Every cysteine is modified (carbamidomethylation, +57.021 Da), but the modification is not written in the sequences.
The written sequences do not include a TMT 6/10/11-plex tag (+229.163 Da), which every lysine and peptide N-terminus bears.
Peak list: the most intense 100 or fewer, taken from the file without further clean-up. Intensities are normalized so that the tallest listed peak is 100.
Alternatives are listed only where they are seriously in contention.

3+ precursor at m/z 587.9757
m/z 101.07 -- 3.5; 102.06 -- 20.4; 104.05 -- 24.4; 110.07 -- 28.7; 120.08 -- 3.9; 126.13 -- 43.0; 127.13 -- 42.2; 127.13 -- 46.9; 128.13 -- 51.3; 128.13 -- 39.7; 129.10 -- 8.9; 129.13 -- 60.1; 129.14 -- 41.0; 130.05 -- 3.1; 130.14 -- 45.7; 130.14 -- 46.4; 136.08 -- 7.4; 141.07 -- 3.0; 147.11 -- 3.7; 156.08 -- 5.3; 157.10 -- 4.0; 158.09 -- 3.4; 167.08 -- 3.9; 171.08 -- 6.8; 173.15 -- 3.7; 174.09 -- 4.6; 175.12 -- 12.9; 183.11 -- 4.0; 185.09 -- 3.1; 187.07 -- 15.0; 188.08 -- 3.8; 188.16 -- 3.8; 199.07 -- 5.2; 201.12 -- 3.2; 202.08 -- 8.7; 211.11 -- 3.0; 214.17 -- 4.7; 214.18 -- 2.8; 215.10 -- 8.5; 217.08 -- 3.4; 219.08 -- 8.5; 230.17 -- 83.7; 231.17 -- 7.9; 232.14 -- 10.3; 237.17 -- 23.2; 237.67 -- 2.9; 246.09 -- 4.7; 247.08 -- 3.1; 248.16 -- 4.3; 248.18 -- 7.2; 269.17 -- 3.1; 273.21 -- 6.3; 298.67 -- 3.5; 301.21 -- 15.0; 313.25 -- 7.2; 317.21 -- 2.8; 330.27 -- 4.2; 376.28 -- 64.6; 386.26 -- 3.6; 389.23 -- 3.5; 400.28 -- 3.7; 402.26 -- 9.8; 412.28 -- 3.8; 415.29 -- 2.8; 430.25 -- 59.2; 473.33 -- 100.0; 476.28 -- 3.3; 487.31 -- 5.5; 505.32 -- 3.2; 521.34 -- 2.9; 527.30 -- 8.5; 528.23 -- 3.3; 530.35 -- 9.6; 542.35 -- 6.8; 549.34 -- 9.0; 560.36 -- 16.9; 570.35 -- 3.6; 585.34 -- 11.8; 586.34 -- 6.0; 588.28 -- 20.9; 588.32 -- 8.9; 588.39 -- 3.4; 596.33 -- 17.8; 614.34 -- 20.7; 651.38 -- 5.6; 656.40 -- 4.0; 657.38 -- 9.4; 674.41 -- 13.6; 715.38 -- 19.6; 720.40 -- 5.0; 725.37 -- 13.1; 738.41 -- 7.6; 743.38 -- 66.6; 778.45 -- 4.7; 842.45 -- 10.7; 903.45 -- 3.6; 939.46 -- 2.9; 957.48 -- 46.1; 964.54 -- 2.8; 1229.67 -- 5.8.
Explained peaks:
mz,ion
376.28,y1 +K
473.33,y2 +P
237.17,y2^2
560.36,y3 +S
674.41,y4 +N
301.21,b1 +A
430.25,b2 +E
527.30,b3 +P
614.34,b4 +S
743.38,b5 +E
842.45,b6 +V
957.48,b7 +D
542.35,y3-18
656.40,y4-18
657.38,y4-17
903.45,y6-17
596.33,b4-18
725.37,b5-18
939.46,b7-18
273.21,a1
402.26,a2
586.34,a4
715.38,a5
157.10,internal PS-28
167.08,internal PS-18
174.09,internal NS-28
185.09,internal PS
199.07,internal SE-18
202.08,internal NS
215.10,internal VD
217.08,internal SE
219.08,internal DM-28
246.09,internal MN
247.08,internal DM
528.23,internal PSEVD
102.06,immonium E
104.05,immonium M
230.17,tag ion
126.13,reporter ion
127.13,reporter ion
127.13,reporter ion
128.13,reporter ion
128.13,reporter ion
129.13,reporter ion
129.14,reporter ion
130.14,reporter ion
130.14,reporter ion
231.17,tag ion 13C
237.67,y2^2 13C
Proposed peptide: AEPSEVDMNSPK (confident)
Monoisotopic mass: 1760.9020 Da
Precursor mass error: +1.8 ppm
Matched intensity: 79%
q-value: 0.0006
Order not shown by the fragments: none

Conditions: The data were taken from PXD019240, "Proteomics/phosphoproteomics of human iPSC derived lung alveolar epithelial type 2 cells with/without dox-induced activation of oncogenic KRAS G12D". The sample derives from Homo sapiens. Sample details: strain: iPSC line with NKX2-1 GFP and SFTPC tdTomato reporters; material: iPSC-derived alveolar epithelial type 2 cells; genotype: doxycycline-inducible KRAS G12D in AAVS1; extract: whole proteome; tmt mix: doxycycline vs vehicle. Protease used: trypsin. Recorded on Q Exactive HF-X. The peak lists were processed by MaxQuant, which moves fragments of known charge to their 1+ m/z.